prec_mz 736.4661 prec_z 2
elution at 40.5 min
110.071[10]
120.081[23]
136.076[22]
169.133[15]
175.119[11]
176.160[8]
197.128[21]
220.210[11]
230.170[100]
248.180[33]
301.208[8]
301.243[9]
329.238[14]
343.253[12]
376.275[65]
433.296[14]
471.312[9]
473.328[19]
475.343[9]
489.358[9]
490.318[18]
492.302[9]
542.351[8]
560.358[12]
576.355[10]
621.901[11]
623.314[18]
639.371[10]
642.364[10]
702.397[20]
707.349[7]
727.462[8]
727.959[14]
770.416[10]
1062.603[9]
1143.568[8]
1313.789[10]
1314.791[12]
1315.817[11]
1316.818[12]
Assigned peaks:
y1 376.275
y2 475.343
precursor-H2O^2 727.462
precursor-NH3^2 727.959
cleaved tag 230.170
Proposed peptide: [TMT6plex]-PNSLGLSVVK[TMT6plex] - weak
Neutral mass: 1470.918 Da

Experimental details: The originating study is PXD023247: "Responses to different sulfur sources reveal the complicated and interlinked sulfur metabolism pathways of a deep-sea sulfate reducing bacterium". Taxonomy: Oceanidesulfovibrio marinus. Conditions of this sample: run type: fraction series; strain: CS1; material: cells. enzyme=trypsin. The peptide ions were fragmented by HCD; the mass spectrometer was Q Exactive Plus.